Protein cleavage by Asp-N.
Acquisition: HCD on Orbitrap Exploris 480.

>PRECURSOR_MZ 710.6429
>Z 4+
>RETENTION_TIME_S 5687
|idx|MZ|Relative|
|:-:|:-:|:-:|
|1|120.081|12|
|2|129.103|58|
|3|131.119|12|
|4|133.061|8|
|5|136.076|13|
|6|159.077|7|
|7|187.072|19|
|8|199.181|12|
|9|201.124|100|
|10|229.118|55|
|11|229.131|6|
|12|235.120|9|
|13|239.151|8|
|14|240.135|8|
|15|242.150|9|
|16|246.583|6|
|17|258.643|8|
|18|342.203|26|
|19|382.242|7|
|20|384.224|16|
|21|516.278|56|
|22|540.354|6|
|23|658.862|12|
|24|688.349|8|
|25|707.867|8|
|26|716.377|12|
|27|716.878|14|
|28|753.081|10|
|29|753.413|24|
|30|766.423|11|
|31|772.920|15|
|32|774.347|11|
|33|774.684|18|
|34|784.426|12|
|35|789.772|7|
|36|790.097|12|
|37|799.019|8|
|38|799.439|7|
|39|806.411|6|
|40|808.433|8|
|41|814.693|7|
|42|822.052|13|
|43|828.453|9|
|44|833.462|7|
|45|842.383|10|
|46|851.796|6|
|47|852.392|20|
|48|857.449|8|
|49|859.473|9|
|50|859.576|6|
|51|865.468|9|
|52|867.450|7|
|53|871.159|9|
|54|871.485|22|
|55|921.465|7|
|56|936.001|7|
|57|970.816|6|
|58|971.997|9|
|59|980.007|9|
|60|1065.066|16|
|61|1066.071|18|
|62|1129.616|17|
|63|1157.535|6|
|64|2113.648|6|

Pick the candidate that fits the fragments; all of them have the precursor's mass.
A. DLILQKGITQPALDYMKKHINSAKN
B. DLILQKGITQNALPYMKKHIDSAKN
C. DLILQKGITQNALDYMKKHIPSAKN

C. Matched b and y ion counts: 9 for A, 12 for B and 16 for C.

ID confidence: 0.99
Marked peaks:
133.061  y1
516.278  y5
258.643  y5++
766.423  y7
658.862  y11++
716.377  y12++
772.920  y13++
808.433  y14++
865.468  y15++
980.007  y17++
1065.066  y19++
753.081  y20+++
833.462  y22+++
871.159  y23+++
229.118  b2
342.203  b3
707.867  y12-NH3++
799.439  y14-H2O++
753.413  b14-H2O++
201.124  a2
159.077  internal-SA
242.150  internal-LQ
384.224  internal-PSAK
136.076  immonium Y
716.878  y12++ isotope